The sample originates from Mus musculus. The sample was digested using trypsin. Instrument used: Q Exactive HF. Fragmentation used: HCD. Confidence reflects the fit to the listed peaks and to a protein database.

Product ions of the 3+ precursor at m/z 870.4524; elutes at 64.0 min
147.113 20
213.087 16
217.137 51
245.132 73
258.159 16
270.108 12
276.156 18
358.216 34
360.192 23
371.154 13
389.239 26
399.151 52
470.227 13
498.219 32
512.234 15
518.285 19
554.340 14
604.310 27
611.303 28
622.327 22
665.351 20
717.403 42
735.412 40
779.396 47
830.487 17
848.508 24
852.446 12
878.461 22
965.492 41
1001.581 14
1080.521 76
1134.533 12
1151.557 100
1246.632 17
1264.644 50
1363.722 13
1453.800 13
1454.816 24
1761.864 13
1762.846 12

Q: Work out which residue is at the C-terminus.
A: Residue: lysine (K).

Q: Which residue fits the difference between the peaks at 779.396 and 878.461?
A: It works out to 99.065, which fits valine (V) (residue mass 99.068).

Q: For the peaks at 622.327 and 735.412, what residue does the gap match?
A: Observed 113.085, residue mass 113.084, matched to leucine or isoleucine (L/I).

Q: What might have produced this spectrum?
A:
* MLIYTILPDGEVIADSVNFEIEK | almost certain, 99%

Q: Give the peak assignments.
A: 147.113: y1, 213.087: int. PD, 217.137: a2, 245.132: b2, 270.108: int. PDG, 276.156: y2, 358.216: b3, 389.239: y3, 399.151: int. PDGE, 498.219: int. PDGEV, 518.285: y4, 611.303: int. PDGEVI, 622.327: b5, 665.351: y5, 717.403: b6-H2O, 735.412: b6, 779.396: y6, 830.487: b7-H2O, 878.461: y7, 965.492: y8, 1080.521: y9, 1134.533: y10-NH3, 1151.557: y10, 1246.632: b11, 1264.644: y11, 1363.722: y12, 1761.864: y16